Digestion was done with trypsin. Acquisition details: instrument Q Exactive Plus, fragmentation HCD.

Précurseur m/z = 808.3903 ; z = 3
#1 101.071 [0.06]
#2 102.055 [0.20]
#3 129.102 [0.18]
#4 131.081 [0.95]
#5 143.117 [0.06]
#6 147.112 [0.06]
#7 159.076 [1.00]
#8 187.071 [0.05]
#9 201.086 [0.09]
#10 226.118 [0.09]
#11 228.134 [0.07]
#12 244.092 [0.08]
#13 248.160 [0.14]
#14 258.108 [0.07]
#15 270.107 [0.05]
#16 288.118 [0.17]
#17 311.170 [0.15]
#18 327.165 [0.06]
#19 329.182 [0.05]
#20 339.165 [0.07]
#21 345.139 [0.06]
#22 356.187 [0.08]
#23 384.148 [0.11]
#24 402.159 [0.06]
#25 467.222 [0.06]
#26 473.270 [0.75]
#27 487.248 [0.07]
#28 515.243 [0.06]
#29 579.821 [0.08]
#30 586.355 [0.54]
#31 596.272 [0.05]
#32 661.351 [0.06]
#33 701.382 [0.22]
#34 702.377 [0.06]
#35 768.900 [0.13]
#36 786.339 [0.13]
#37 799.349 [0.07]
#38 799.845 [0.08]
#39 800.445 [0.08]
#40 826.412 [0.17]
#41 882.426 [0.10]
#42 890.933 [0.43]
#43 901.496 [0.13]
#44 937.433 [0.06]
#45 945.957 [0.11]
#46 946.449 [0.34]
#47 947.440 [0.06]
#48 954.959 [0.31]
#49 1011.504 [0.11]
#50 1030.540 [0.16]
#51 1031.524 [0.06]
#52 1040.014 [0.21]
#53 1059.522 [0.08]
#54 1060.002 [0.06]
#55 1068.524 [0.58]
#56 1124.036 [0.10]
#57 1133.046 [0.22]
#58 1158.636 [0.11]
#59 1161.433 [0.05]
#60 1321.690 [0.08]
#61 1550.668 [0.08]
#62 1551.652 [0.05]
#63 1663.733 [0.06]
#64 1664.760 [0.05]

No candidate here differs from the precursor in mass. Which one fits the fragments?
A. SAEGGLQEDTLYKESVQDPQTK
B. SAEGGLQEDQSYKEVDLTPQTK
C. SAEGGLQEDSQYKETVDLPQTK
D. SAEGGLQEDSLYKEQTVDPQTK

C = SAEGGLQEDSQYKETVDLPQTK. b and y ion matches: 16 for A, 22 for B, 25 for C and 16 for D.

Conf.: very strong
Peak labels: 159.076 (b2), 131.081 (a2), 473.270 (y4), 1068.524 (y19^2), 586.355 (y5), 890.933 (y15^2), 946.449 (y16-NH3^2), 954.959 (y16^2), 701.382 (y6), 1133.046 (y20^2), 1040.014 (y18^2), 102.055 (E immonium), 129.102 (y1-H2O), 288.118 (b3), 826.412 (y14^2), 1030.540 (y9), 248.160 (y2), 768.900 (y13^2), 901.496 (y8), 945.957 (y16-H2O^2), 1011.504 (y17^2), 1158.636 (y10), 384.148 (b5-H2O), 1124.036 (y20-H2O^2), 882.426 (y15-NH3^2), 226.118 (internal PQ), 201.086 (internal AE), 1059.522 (y19-H2O^2), 1321.690 (y11), 244.092 (internal EGG), 579.821 (y10^2), 800.445 (y7), 258.108 (internal QE), 487.248 (a6), 228.134 (y4-H2O^2), 101.071 (Q immonium), 327.165 (internal PQT), 402.159 (b5), 1060.002 (y19-NH3^2), 515.243 (b6), 661.351 (y11^2), 345.139 (b4), 147.112 (y1), 187.071 (internal EG), 270.107 (b3-H2O)